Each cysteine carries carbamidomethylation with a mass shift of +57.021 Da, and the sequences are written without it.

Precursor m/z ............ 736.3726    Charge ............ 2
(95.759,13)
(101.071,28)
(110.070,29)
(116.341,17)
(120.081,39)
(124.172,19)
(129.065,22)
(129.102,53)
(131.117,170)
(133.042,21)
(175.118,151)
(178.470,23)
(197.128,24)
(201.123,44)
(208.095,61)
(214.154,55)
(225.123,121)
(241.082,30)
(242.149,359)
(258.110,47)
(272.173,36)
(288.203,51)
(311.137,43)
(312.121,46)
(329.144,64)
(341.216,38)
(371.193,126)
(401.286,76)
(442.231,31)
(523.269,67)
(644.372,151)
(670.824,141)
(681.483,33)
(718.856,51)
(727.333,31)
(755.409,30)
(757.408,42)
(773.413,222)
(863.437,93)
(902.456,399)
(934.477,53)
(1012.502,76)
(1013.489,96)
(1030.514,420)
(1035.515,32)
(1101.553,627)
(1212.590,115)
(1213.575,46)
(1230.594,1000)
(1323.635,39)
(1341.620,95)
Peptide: LQEAQEENELLR (0.99)
Calculated monoisotopic mass: 1470.7314 Da; Explained intensity: 80%; Source protein: Uncharacterized protein (TGME49_254570, S8GSZ6); Residues: 259-270; Neutral mass: 1470.731 Da; Order taken from the database: L1-Q2, N8-E9
Fragment assignments:
175.118: y1+ +R
288.203: y2+ +L
401.286: y3+ +L
644.372: y5+ +NE
773.413: y6+ +E
902.456: y7+ +E
1030.514: y8+ +Q
1101.553: y9+ +A
1230.594: y10+ +E
242.149: b2+ +LQ
371.193: b3+ +E
442.231: b4+ +A
755.409: y6-H2O+
1012.502: y8-H2O+
1013.489: y8-NH3+
1212.590: y10-H2O+
1213.575: y10-NH3+
1341.620: y11-NH3+
670.824: y11-H2O++
225.123: b2-NH3+
214.154: a2+
258.110: internal-QE
311.137: internal-QEA-H2O
329.144: internal-QEA
101.071: Q immonium

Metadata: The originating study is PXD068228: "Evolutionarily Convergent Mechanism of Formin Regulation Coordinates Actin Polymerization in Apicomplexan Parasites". This one is from Toxoplasma gondii ME49. Bead-bound proteins boiled in reducing buffer, partly separated on 12% Bis-Tris gel, Coomassie-stained, excised, reduced, alkylated, trypsin-digested in gel; 2 h C18 nanoLC on Orbitrap Eclipse, data-dependent HCD MS2. Sample details: strain: ME49; extract: in-gel tryptic digest. Digest: trypsin. Mass spectrometer used: Orbitrap Eclipse.